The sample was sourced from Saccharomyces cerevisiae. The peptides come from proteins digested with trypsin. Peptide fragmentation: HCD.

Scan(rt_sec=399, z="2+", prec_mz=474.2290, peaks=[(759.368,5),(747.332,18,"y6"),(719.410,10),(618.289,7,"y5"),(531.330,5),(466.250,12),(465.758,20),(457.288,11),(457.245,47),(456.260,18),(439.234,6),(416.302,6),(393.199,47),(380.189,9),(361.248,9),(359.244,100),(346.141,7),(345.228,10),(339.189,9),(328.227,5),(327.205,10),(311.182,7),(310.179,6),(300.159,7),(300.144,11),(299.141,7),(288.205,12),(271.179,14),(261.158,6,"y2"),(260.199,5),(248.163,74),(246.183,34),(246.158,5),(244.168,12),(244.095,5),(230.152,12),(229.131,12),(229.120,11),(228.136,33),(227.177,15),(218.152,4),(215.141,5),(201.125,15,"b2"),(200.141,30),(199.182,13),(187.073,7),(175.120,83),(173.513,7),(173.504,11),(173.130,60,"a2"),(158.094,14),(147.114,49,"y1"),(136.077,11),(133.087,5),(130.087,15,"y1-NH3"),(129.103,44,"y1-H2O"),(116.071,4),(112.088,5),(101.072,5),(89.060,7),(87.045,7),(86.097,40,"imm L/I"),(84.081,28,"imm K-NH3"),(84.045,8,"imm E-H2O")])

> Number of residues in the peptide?
Peptide length = 8 residues.

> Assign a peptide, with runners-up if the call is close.
SLENNENK - good

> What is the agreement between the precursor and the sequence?
Theoretical m/z 474.2251; mass error +8.3 ppm.

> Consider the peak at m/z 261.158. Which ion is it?
m/z 261.158 is due to y2, that is, the last 2 residues (NK), charge 1+.